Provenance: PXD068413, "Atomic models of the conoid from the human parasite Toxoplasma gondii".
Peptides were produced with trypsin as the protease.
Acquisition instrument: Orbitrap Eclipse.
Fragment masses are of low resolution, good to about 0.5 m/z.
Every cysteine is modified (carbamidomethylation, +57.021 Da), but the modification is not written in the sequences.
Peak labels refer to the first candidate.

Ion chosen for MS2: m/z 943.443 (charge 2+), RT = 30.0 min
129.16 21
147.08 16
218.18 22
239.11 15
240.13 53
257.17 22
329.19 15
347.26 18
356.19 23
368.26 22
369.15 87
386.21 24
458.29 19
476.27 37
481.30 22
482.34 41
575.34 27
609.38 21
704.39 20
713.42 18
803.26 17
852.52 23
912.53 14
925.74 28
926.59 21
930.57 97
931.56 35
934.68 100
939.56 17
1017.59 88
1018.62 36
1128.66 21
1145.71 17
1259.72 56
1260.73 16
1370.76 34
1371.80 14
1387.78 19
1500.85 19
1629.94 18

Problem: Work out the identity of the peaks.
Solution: 129.16 = y1-H2O+; 147.08 = y1+; 218.18 = y2+; 239.11 = b2-H2O+; 240.13 = b2-NH3+; 257.17 = b2+; 329.19 = y3-H2O+; 347.26 = y3+; 368.26 = b3-H2O+; 369.15 = b3-NH3+; 386.21 = b3+; 458.29 = y4-H2O+; 476.27 = y4+; 481.30 = b4-H2O+; 482.34 = b4-NH3+; 575.34 = y5+; 609.38 = b5-H2O+; 704.39 = y6+; 713.42 = a6+; 852.52 = b7-NH3+; 912.53 = y8-H2O+; 930.57 = y8+; 931.56 = y8+ isotope; 934.68 = precursor-H2O++; 1017.59 = y9+; 1018.62 = y9+ isotope; 1145.71 = y10+; 1259.72 = y11+; 1260.73 = y11+ isotope; 1387.78 = y12+; 1500.85 = y13+; 1629.94 = y14+

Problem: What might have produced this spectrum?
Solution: QQELQNQSPEEVEEAK
Confidence in the match: 0.99

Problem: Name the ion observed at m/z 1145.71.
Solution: m/z 1145.71 corresponds to y10+, i.e. the last 10 residues (QSPEEVEEAK), charge 1+.

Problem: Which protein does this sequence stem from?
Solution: Microneme protein MIC10 (MIC10, A0A125YLT9), residues 74 to 89.

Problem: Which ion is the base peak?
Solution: Peak m/z 934.68 -> precursor-H2O++: the whole peptide after loss of water.